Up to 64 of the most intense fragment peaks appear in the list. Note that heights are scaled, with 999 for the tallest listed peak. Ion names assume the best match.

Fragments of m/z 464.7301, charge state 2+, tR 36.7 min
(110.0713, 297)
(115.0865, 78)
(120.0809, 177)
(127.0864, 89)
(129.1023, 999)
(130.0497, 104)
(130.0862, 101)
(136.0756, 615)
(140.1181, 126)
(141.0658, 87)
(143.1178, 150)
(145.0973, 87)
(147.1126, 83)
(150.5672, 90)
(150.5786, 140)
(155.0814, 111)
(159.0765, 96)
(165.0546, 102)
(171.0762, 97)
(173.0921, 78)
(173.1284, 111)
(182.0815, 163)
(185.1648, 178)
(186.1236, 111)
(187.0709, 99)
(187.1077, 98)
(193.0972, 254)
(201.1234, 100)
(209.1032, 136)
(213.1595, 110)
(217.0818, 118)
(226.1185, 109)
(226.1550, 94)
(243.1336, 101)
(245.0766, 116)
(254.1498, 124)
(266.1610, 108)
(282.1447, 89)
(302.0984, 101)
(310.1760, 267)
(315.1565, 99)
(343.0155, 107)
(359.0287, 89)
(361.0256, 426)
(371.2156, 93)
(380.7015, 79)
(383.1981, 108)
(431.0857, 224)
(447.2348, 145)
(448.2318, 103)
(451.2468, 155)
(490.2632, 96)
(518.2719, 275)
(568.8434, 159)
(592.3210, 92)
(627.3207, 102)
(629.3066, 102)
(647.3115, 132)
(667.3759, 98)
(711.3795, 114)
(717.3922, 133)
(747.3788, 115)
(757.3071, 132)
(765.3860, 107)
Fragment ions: 110.07 immonium H, 136.08 immonium Y, 141.07 a2, 182.08 y1, 254.15 a3, 282.14 b3, 310.18 y2, 315.16 y5-H2O^2, 380.70 y6^2, 447.23 y3, 518.27 y4, 629.31 y5-H2O, 647.31 y5, 747.38 b7
Peptide candidates:
  [Gln->pyro-Glu]-QGLEAHKY 99%
Modifications: cyclisation to pyroglutamate on the N-terminus | Calculated mass: 927.4450 Da | Error: +0.7 ppm | Taxon: Homo sapiens | Stretches of unproven order: Q1-G2

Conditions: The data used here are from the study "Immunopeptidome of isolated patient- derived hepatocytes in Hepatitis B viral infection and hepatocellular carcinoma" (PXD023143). The sample was obtained from Homo sapiens. Sample conditions: extract: HLA-I bound peptides (immunoprecipitation). Prep note: protease digestion skipped. Precursors were fragmented using HCD; instrument: Orbitrap Fusion Lumos.